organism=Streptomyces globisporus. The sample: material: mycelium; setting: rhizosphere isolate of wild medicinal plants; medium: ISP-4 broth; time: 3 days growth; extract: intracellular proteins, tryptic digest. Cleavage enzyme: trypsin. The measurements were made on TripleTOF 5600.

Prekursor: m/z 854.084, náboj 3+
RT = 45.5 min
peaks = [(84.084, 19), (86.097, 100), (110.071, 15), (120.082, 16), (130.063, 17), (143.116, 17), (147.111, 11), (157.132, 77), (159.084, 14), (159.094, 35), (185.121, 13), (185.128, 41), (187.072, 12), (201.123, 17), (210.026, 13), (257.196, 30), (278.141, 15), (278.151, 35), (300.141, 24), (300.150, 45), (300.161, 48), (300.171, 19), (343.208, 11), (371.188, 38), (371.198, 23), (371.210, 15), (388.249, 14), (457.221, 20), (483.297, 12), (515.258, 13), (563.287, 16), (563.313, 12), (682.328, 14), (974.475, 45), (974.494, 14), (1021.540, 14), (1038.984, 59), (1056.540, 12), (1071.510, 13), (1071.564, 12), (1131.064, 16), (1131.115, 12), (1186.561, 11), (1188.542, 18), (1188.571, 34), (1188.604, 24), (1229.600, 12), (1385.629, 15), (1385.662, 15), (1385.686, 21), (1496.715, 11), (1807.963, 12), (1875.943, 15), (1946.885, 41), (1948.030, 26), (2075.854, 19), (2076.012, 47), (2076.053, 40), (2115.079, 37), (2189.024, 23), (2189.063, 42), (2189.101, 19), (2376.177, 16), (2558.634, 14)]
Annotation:
imm(L/I): 86.097
y1: 147.111
a2: 157.132
imm(W): 159.094
b2: 185.128
y2: 278.151
b3: 300.150
b4: 371.188
y4: 563.287
y16²⁺: 974.475
y17²⁺: 1038.984
y19²⁺: 1131.064
y20²⁺: 1188.571
y20: 2376.177
Putative peptide: ALDAIEAQDLDRIDTEIDWVMK, very likely, 90%
Elemental formula: C111H178N28O39S; Calculated monoisotopic mass: 2559.2527 Da; Matched intensity: 37%; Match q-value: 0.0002; Species: Streptomyces globisporus